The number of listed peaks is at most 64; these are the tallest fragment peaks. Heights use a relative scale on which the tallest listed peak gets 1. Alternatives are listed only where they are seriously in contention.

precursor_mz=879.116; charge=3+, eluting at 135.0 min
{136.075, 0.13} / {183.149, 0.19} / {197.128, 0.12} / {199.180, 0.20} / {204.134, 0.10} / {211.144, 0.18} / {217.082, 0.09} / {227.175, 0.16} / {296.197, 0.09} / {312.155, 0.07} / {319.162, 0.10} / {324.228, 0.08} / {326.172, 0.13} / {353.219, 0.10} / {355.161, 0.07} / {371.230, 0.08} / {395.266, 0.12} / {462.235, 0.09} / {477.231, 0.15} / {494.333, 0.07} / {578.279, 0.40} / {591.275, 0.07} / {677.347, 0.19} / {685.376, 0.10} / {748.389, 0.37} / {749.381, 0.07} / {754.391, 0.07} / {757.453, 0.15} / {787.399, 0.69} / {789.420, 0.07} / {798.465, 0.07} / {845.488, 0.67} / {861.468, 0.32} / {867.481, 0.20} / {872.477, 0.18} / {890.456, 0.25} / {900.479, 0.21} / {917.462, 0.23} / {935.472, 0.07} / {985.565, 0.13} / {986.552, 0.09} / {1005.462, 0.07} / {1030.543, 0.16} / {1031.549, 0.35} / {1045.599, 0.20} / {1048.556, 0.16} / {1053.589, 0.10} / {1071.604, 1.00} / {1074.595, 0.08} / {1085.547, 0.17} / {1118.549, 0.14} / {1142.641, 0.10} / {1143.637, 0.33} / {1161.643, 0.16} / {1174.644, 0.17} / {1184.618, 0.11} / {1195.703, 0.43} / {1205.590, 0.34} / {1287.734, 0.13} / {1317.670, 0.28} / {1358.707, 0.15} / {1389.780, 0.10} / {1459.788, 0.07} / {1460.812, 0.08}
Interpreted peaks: imm(Y) 136.075; int. PVE 326.172; b3-18 353.219; b3 371.230; y3 462.235; y4 591.275; y6 787.399; b7 890.456; y7 900.479; b9 1074.595; y9 1118.549; y10 1205.590; b11 1317.670
Peptide call: ISK[Acetyl]LYNEIANEISSMIPVEWEK - outside chance, 35%

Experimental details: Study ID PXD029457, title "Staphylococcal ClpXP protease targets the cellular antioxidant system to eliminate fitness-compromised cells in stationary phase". The sample was taken from Staphylococcus aureus. The proteins underwent trypsin digestion. The instrument used was Orbitrap Fusion Lumos.